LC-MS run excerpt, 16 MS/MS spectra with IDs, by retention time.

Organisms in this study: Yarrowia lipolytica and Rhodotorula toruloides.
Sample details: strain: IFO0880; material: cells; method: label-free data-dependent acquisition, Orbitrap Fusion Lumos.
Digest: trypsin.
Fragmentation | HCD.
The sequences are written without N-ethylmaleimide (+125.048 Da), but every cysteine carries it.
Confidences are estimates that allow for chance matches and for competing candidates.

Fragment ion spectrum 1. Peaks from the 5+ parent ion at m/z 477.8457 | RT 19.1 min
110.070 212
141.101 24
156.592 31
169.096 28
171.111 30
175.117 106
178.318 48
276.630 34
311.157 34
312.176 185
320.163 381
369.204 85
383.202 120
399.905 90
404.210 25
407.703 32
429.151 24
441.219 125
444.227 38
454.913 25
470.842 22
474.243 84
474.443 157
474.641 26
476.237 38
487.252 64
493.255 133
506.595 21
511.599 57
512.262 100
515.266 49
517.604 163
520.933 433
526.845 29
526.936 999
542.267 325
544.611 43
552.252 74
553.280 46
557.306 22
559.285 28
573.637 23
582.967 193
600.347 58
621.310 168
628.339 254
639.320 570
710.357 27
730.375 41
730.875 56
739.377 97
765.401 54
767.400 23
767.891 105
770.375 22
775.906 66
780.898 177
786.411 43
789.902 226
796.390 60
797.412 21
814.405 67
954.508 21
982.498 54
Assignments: 110.070 Imm-H | 141.101 internal-PA-28 | 156.592 y2^2+ | 169.096 internal-PA | 175.117 y1 | 311.157 y5-18^2+ | 312.176 y2 | 320.163 y5^2+ | 369.204 b10^3+ | 383.202 b7^2+ | 404.210 y7^2+ | 441.219 y3 | 474.243 prec-18^5+ | 474.443 prec-17^5+ | 474.641 prec-17^5+ iso1 | 493.255 b14^3+ | 526.936 b15^3+ | 542.267 y4 | 557.306 b5 | 559.285 b16^3+ | 582.967 b17^3+ | 600.347 a6 | 621.310 y5-18 | 628.339 b6 | 639.320 y5 | 710.357 y6 | 730.375 b14-18^2+ | 730.875 b14-17^2+ | 739.377 b14^2+ | 765.401 b7 | 780.898 b15-18^2+ | 789.902 b15^2+
ID: RELTGAHPSRPSTSTPAPTEHR [very high]
Mods: none
Intensity explained: 72%

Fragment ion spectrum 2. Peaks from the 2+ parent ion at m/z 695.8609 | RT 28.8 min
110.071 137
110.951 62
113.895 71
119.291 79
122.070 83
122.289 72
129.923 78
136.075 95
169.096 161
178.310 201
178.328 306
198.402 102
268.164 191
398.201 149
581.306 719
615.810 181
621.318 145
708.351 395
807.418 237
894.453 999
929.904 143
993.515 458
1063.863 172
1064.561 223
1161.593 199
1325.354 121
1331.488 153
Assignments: 169.096 internal-PA | 268.164 internal-PAV | 398.201 b5 | 581.306 y13^2+ | 615.810 y14-18^2+ | 621.318 y7 | 708.351 y8 | 807.418 y9 | 894.453 y10 | 993.515 y11 | 1064.561 y12 | 1161.593 y13
ID: AASPAVSVSASSSAAK [high]
Mods: none
Intensity explained: 68%

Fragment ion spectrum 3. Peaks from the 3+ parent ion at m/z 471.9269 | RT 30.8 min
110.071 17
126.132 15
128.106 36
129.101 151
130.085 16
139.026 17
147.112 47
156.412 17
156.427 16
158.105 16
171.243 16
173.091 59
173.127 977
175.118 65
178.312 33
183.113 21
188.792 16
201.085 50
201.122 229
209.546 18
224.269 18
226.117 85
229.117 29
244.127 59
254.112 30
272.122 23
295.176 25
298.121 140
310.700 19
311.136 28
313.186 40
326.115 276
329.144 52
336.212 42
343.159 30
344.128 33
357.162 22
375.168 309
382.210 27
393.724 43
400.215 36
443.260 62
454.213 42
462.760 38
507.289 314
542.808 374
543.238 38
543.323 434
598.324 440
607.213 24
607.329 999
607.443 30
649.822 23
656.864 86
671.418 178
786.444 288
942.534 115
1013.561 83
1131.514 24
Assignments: 173.091 internal-EA-28 | 173.127 a2 | 175.118 y1 | 183.113 b2-18 | 201.085 internal-EA | 201.122 b2 | 229.117 internal-VE | 244.127 internal-DK | 254.112 internal-EAA-18 | 272.122 internal-EAA | 329.144 internal-EAAG | 336.212 y6^2+ | 343.159 internal-AGVD | 393.724 y7^2+ | 400.215 internal-GVDK | 443.260 y8^2+ | 507.289 y10^2+ | 542.808 y11^2+ | 543.323 y5 | 598.324 y12-18^2+ | 607.329 y12^2+ | 656.864 y13^2+ | 671.418 y6 | 786.444 y7 | 942.534 y9
ID: TVEAAGVDKPTGLR [very high]
Mods: none
Intensity explained: 74%

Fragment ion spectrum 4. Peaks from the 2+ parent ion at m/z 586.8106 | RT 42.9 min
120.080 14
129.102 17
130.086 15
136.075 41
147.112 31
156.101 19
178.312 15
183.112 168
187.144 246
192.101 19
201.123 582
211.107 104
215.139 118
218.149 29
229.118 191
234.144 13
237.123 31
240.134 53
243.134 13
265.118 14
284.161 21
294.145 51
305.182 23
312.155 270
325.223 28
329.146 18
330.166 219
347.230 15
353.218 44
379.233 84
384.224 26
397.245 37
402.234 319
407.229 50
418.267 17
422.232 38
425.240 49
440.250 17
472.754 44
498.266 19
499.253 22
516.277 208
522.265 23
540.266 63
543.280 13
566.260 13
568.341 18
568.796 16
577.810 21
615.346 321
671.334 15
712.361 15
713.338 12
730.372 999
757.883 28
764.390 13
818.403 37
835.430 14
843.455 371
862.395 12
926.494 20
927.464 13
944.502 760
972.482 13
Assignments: 129.102 y1-18 | 130.086 y1-17 | 147.112 y1 | 187.144 internal-TL-28 | 201.123 a2 | 211.107 b2-18 | 215.139 internal-TL | 218.149 y2 | 229.118 b2 | 305.182 y3 | 312.155 b3-18 | 329.146 internal-DVN | 330.166 b3 | 384.224 y4-18 | 402.234 y4 | 422.232 y8^2+ | 425.240 b4-18 | 472.754 y9^2+ | 498.266 y5-18 | 499.253 y5-17 | 516.277 y5 | 540.266 b5-18 | 577.810 prec-18^2+ | 615.346 y6 | 712.361 y7-18 | 730.372 y7 | 843.455 y8 | 926.494 y9-18 | 944.502 y9
ID: EVTLDVNPSAK [very high]
Mods: none
Intensity explained: 84%

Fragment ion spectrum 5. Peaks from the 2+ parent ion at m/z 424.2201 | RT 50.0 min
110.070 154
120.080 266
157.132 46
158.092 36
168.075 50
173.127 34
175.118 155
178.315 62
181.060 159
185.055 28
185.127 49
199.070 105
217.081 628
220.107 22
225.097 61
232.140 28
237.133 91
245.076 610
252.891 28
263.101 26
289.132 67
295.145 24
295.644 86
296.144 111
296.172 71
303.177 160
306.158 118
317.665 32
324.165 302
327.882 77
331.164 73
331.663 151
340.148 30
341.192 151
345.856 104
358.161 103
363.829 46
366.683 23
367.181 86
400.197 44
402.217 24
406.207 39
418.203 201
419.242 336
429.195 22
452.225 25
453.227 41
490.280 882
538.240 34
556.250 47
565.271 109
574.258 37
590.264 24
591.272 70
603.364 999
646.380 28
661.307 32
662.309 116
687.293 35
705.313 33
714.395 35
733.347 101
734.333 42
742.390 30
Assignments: 157.132 internal-LA-28 | 158.092 y1-17 | 175.118 y1 | 185.127 internal-LA | 217.081 a2 | 237.133 y4-17^2+ | 245.076 b2 | 289.132 y2-17 | 306.158 y2 | 340.148 b3-18 | 358.161 b3 | 402.217 y3-17 | 419.242 y3 | 429.195 b4 | 490.280 y4 | 603.364 y5 | 714.395 y6-18
ID: DELALMR [very high]
Mods: none
Intensity explained: 54%

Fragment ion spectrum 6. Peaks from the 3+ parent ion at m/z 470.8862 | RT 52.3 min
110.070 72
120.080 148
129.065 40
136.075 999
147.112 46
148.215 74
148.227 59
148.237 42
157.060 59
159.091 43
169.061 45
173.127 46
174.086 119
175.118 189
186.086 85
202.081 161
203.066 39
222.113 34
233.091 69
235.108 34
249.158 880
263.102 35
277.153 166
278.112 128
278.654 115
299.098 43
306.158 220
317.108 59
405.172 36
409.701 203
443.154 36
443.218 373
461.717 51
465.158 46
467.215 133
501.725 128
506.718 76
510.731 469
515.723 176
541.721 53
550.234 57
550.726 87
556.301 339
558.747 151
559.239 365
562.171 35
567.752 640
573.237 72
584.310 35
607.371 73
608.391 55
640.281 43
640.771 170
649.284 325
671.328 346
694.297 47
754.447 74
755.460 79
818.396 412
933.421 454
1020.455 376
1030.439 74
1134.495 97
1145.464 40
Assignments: 110.070 Imm-H | 120.080 Imm-F | 136.075 Imm-Y | 174.086 internal-NS-28 | 175.118 y1 | 202.081 internal-NS | 203.066 internal-SD | 222.113 y3^2+ | 235.108 internal-DF-28 | 249.158 a2 | 263.102 internal-DF | 277.153 b2 | 278.112 internal-YN | 278.654 y4^2+ | 299.098 internal-NSD-18 | 306.158 y2 | 317.108 internal-NSD | 409.701 y6^2+ | 443.218 y3 | 465.158 internal-SDFD | 467.215 y7^2+ | 501.725 y8-18^2+ | 510.731 y8^2+ | 556.301 y4 | 558.747 y9-18^2+ | 559.239 y9-17^2+ | 567.752 y9^2+ | 640.281 y10-18^2+ | 640.771 y10-17^2+ | 649.284 y10^2+ | 671.328 y5 | 818.396 y6 | 933.421 y7 | 1020.455 y8 | 1134.495 y9
ID: LYNSDFDLHMR [very high]
Mods: none
Intensity explained: 83%

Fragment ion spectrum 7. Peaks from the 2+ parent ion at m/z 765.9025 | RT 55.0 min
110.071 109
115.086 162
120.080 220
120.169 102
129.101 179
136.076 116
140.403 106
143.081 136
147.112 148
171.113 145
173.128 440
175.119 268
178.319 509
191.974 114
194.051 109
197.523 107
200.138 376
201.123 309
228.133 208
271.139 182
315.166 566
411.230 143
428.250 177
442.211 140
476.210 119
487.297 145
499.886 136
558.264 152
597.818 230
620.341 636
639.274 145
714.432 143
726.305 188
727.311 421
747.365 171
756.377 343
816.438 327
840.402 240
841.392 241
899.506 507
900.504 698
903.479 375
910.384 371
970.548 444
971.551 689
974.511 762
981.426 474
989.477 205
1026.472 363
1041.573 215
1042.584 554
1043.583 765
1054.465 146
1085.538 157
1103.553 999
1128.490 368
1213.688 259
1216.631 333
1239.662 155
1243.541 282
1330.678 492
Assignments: 129.101 y1-18 | 147.112 y1 | 173.128 a2 | 201.123 b2 | 315.166 b3 | 411.230 b4-17 | 428.250 b4 | 816.438 y7 | 903.479 y8 | 974.511 y9 | 1085.538 y10-18 | 1103.553 y10 | 1216.631 y11 | 1330.678 y12
ID: TVNIEASGEIQELK [very high]
Mods: none
Intensity explained: 30%
Another precursor seems to contribute: GGAMGLAAGGAGAVALQR, charge 2, m/z 764.41; its peaks: 175.119 y1 | 487.297 y4 | 558.264 b7 | 899.506 y10 | 1041.573 y12

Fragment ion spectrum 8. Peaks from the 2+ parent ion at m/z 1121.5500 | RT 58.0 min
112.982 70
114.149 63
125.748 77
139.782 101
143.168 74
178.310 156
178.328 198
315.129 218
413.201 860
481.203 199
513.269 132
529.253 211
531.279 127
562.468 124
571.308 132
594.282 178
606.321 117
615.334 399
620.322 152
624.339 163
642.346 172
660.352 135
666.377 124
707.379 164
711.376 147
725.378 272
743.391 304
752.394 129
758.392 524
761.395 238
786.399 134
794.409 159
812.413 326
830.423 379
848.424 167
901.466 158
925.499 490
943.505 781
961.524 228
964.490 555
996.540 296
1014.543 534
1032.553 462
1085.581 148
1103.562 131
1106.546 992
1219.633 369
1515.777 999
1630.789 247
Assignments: 315.129 b3 | 413.201 internal-PSLD | 481.203 b5-18 | 594.282 b6-18 | 615.334 y5 | 752.394 y6 | 758.392 y13^2+ | 964.490 y17^2+ | 1106.546 y9 | 1219.633 y10 | 1515.777 y13
ID: (+42.01)-SANPSLDPAQLPQEHPIEEK [high]
Mods: acetylation on the N-terminus
Intensity explained: 40%

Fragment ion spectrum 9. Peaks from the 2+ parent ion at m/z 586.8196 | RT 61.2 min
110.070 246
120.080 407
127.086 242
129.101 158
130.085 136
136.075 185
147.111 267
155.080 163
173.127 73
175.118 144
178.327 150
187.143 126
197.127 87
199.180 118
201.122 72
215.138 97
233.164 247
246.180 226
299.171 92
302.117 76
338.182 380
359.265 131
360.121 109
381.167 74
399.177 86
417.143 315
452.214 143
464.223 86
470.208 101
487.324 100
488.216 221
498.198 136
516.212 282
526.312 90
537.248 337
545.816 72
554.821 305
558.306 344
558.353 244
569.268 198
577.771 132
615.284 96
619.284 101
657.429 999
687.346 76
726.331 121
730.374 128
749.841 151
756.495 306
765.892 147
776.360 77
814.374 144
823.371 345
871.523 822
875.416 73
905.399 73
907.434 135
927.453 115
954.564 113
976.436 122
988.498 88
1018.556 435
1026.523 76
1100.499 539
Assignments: 127.086 a2 | 129.101 y1-18 | 130.085 y1-17 | 147.111 y1 | 155.080 b2 | 246.180 y2 | 299.171 internal-VAQ | 302.117 b3 | 359.265 y3 | 360.121 internal-PM(+15.99)D | 417.143 b4 | 452.214 b5-64 | 487.324 y4 | 488.216 a5 | 498.198 b5-18 | 516.212 b5 | 526.312 y10-64^2+ | 554.821 prec-64^2+ | 558.306 y10^2+ | 558.353 y5 | 615.284 b6 | 657.429 y6 | 756.495 y7 | 814.374 b8 | 871.523 y8 | 927.453 b9 | 954.564 y9-64 | 1018.556 y9 | 1026.523 b10
ID: GPM(+15.99)DVVAQIVK [very high]
Mods: oxidation on M3
Intensity explained: 55%

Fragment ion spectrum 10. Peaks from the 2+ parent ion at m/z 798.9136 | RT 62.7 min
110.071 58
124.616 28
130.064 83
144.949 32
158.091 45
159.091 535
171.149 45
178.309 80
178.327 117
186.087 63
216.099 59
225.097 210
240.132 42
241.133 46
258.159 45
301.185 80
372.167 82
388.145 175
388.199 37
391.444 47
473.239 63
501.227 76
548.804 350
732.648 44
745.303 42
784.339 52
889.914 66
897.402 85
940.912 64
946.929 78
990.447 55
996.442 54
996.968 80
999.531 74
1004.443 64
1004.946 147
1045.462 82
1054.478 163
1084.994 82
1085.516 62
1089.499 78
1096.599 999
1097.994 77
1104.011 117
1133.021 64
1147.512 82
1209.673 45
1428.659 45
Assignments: 158.091 a2 | 186.087 b2 | 388.145 b4 | 501.227 b5 | 548.804 y10^2+ | 999.531 y9 | 1096.599 y10 | 1209.673 y11
ID: NASDIPPADIVETVR [high]
Mods: none
Intensity explained: 35%

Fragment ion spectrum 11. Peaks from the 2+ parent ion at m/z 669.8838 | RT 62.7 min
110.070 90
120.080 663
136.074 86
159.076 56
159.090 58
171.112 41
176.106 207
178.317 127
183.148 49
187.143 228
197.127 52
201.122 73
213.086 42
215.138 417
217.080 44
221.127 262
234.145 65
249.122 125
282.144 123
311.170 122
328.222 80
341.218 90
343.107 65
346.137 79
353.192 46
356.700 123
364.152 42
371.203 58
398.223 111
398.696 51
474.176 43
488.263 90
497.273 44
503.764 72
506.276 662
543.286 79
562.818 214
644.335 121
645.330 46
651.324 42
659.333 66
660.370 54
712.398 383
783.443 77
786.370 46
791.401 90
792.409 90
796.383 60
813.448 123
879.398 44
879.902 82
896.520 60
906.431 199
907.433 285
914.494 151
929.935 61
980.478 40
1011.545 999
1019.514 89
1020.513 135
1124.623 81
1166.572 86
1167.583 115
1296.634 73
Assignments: 187.143 a2 | 197.127 b2-18 | 215.138 b2 | 328.222 b3 | 356.700 y6^2+ | 398.223 y7-18^2+ | 497.273 y9-18^2+ | 506.276 y9^2+ | 562.818 y10^2+ | 712.398 y6 | 813.448 y7 | 914.494 y8 | 1011.545 y9 | 1124.623 y10
ID: TLLPTTPPEITR [high]
Mods: none
Intensity explained: 43%
Another precursor seems to contribute: FTDASSTEFIDFTTAHSK, charge 3, m/z 668.98; its peaks: 234.145 y2 | 249.122 b2 | 364.152 b3 | 371.203 y3 | 543.286 y5 | 644.335 y6 | 791.401 y7 | 906.431 y8 | 1019.514 y9

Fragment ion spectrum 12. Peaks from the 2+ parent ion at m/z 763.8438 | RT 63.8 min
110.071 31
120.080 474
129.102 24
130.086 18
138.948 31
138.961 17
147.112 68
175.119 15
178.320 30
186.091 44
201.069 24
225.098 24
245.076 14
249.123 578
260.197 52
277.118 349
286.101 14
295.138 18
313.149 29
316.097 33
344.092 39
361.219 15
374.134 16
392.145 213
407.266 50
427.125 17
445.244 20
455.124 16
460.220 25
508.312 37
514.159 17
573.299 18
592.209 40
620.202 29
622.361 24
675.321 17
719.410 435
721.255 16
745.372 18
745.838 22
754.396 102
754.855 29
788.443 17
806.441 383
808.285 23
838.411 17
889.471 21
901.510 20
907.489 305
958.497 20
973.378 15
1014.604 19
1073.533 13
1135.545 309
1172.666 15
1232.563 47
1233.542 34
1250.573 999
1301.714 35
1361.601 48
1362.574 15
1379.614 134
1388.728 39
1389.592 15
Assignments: 120.080 Imm-F | 129.102 y1-18 | 130.086 y1-17 | 147.112 y1 | 245.076 internal-ED | 249.123 a2 | 260.197 y2 | 277.118 b2 | 295.138 internal-PNT-18 | 313.149 internal-PNT | 316.097 internal-DC-28 | 344.092 internal-DC | 374.134 b3-18 | 392.145 b3 | 407.266 y3 | 445.244 y8-18^2+ | 460.220 internal-PNTF | 508.312 y4 | 573.299 internal-PNTFL | 592.209 a4 | 620.202 b4 | 622.361 y5 | 719.410 y6 | 721.255 b5 | 806.441 y7 | 808.285 b6 | 889.471 y8-18 | 907.489 y8 | 1135.545 y9 | 1232.563 y10-18 | 1233.542 y10-17 | 1250.573 y10 | 1361.601 y11-18 | 1362.574 b11-18 | 1379.614 y11
ID: FEDCTSPNTFLK [very high]
Mods: only the fixed ones
Intensity explained: 87%

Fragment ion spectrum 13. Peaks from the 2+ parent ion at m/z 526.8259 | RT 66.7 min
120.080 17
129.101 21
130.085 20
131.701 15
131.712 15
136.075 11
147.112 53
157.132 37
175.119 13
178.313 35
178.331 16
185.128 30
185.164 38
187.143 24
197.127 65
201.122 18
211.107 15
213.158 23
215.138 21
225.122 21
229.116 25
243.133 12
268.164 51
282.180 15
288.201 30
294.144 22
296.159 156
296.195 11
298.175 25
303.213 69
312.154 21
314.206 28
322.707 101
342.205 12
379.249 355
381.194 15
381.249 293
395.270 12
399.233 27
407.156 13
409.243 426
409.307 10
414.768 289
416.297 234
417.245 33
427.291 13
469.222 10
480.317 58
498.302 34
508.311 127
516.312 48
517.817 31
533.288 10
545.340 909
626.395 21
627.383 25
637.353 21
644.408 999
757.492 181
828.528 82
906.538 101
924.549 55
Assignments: 129.101 y1-18 | 130.085 y1-17 | 147.112 y1 | 157.132 internal-LA-28 | 185.128 internal-LA | 185.164 internal-LV-28 | 197.127 a2 | 201.122 internal-VE-28 | 211.107 internal-VE-18 | 213.158 internal-LV | 215.138 internal-EL-28 | 225.122 b2 | 229.116 internal-VE | 243.133 internal-EL | 268.164 a3 | 296.159 b3 | 303.213 y2 | 322.707 y5^2+ | 379.249 y6^2+ | 381.249 a4 | 399.233 internal-ELR | 409.243 b4 | 414.768 y7^2+ | 416.297 y3 | 480.317 a5 | 498.302 internal-VELR | 508.311 b5 | 517.817 prec-18^2+ | 545.340 y4 | 626.395 y5-18 | 627.383 y5-17 | 637.353 b6 | 644.408 y5 | 757.492 y6 | 828.528 y7 | 906.538 b8
ID: (-17.03)-QLALVELRK [very high]
Mods: cyclisation to pyroglutamate on the N-terminus
Intensity explained: 90%

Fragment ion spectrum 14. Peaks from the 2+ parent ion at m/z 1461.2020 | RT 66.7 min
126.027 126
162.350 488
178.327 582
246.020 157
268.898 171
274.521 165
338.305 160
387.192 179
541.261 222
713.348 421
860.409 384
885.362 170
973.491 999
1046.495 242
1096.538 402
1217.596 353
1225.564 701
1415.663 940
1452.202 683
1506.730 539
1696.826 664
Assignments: 387.192 b4 | 541.261 b6-18 | 713.348 b8-18 | 860.409 y8 | 973.491 y9 | 1046.495 y19^2+ | 1096.538 b11 | 1217.596 y23^2+ | 1225.564 b12 | 1415.663 y13 | 1452.202 prec-18^2+ | 1506.730 b15 | 1696.826 y16
ID: (+42.01)-SSAVTATAVHEEPALPTEDLPSSPETSR [high]
Mods: acetylation on the N-terminus
Intensity explained: 77%

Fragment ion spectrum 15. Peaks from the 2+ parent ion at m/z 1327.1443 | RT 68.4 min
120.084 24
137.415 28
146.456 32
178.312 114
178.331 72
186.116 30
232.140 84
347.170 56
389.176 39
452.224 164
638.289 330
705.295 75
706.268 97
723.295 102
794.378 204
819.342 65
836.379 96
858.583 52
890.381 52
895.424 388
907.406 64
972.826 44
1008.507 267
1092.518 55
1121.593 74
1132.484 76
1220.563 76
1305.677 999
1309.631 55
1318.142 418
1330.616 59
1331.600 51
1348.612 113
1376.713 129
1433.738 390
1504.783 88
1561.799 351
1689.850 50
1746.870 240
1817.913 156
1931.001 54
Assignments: 232.140 y2 | 347.170 b3 | 452.224 y4 | 638.289 y6 | 706.268 b7-17 | 723.295 b7 | 794.378 y8 | 819.342 b8-17 | 836.379 b8 | 890.381 b9-17 | 895.424 y9 | 907.406 b9 | 1008.507 y10 | 1121.593 y11 | 1132.484 b12-17 | 1220.563 b13 | 1305.677 y13 | 1318.142 prec-18^2+ | 1330.616 b15-18 | 1331.600 b15-17 | 1348.612 b15 | 1376.713 y14 | 1433.738 y15 | 1504.783 y16 | 1561.799 y17 | 1689.850 y18 | 1746.870 y19 | 1817.913 y20 | 1931.001 y21
ID: QFASSSDIAGQGAGAPSIITGVGEGYGR [very high]
Mods: none
Intensity explained: 89%

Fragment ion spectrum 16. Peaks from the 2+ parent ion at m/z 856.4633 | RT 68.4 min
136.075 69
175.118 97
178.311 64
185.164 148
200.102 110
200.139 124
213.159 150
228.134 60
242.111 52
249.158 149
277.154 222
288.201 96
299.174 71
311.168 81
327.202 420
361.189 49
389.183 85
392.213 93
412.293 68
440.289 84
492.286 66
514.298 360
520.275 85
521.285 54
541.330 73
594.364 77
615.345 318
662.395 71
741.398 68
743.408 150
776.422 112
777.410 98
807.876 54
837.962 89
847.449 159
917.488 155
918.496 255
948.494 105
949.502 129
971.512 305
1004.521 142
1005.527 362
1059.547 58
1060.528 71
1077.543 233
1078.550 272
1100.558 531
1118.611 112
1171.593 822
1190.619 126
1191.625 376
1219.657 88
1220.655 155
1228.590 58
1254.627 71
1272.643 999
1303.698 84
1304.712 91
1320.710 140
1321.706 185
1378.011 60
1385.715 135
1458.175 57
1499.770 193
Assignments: 175.118 y1 | 185.164 a2 | 200.139 internal-NL-28 | 213.159 b2 | 228.134 internal-NL | 288.201 y2 | 327.202 b3 | 412.293 a4 | 440.289 b4 | 514.298 y4 | 541.330 b5 | 594.364 b6-18 | 615.345 y5 | 743.408 y6 | 847.449 prec-18^2+ | 971.512 y8 | 1100.558 y9 | 1171.593 y10 | 1254.627 y11-18 | 1272.643 y11 | 1385.715 y12 | 1499.770 y13
ID: LVNLTAEDLQTPELR [very high]
Mods: none
Intensity explained: 52%